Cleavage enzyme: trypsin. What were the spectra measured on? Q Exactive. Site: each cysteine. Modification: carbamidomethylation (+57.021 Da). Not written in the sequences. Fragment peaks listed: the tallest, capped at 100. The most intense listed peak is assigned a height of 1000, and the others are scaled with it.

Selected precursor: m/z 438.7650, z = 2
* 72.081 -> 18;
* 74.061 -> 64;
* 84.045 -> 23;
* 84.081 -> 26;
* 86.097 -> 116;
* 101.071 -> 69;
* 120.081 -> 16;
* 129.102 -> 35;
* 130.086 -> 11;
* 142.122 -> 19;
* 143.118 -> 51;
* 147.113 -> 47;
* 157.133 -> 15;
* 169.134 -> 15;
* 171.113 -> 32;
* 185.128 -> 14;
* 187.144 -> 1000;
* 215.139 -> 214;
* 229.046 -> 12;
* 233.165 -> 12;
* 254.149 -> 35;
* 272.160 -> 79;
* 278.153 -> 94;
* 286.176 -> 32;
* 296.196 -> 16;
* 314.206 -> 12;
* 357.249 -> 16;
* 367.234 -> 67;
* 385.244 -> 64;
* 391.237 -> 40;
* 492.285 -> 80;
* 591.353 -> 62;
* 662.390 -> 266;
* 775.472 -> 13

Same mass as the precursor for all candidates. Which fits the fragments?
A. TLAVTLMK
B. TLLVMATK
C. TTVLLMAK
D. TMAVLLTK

Answer: A
Compare the matched b and y ions: 10 for A, 4 for B, 2 for C and 2 for D.

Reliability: confident, 99%
Fragment ions: 147.113 -> y1, 278.153 -> y2, 391.237 -> y3, 492.285 -> y4, 591.353 -> y5, 662.390 -> y6, 775.472 -> y7, 215.139 -> b2, 286.176 -> b3, 385.244 -> b4, 129.102 -> y1-18, 130.086 -> y1-17, 367.234 -> b4-18, 74.061 -> a1, 187.144 -> a2, 357.249 -> a4, 143.118 -> internal AV-28, 157.133 -> internal LA-28, 171.113 -> internal AV, 185.128 -> internal LA, 254.149 -> internal AVT-18, 272.160 -> internal AVT, 296.196 -> internal VTL-18, 314.206 -> internal VTL, 72.081 -> Imm-V, 84.081 -> Imm-K-17, 86.097 -> Imm-L/I